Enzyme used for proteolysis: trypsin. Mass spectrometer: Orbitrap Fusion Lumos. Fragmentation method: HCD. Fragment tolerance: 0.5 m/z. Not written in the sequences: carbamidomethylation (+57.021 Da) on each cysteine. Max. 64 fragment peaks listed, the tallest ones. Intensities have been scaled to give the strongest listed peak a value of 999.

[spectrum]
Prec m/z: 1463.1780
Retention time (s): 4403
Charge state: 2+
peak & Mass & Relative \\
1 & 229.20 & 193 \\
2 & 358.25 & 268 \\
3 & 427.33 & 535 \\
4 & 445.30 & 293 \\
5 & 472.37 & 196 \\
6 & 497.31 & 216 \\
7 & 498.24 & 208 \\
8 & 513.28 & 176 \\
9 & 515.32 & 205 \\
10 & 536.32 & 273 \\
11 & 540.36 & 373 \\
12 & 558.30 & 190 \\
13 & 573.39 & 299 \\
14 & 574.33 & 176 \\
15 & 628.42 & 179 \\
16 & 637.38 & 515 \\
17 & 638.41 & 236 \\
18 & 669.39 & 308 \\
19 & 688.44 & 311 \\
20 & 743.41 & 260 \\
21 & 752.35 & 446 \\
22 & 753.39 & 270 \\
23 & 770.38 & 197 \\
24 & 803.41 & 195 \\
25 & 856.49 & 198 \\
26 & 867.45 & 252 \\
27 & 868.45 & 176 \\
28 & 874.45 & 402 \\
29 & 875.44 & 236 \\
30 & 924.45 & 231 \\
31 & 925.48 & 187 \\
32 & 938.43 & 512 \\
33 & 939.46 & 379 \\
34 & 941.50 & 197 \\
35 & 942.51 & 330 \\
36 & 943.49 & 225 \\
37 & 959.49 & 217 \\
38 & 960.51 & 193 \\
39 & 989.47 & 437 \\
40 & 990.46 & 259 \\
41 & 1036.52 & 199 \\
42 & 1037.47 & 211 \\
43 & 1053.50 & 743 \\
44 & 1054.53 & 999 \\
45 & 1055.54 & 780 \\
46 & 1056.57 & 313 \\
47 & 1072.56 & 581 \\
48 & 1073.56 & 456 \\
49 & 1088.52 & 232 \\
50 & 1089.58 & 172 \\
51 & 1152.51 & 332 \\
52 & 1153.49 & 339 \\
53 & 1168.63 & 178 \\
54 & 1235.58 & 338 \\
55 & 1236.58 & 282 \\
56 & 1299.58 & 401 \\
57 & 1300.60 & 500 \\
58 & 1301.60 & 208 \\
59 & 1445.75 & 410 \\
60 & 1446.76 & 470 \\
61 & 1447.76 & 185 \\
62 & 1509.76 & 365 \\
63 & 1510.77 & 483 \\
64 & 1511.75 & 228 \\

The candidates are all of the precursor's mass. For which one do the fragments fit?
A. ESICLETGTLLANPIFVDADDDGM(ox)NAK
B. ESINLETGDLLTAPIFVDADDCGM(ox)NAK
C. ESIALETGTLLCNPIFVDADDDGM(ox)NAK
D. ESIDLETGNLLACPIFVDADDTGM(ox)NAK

ESIDLETGNLLACPIFVDADDTGM(ox)NAK, labeled D. Number of matched b and y ions: 1 for A, 3 for B, 1 for C and 13 for D.

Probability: 0.99
Peak annotations: 445.30 b4; 536.32 y5; 540.36 b5-H2O; 558.30 b5; 637.38 y6; 638.41 y6 iso1; 669.39 b6-H2O; 752.35 y7; 753.39 y7 iso1; 770.38 b7-H2O; 867.45 y8; 868.45 y8 iso1; 938.43 y9; 939.46 y9 iso1; 941.50 b9-H2O; 942.51 b9-NH3; 943.49 b9-NH3 iso1; 959.49 b9; 1036.52 y10-NH3; 1053.50 y10; 1054.53 b10-H2O; 1055.54 b10-H2O iso1; 1072.56 b10; 1073.56 b10 iso1; 1152.51 y11; 1168.63 b11-NH3; 1299.58 y12; 1509.76 y14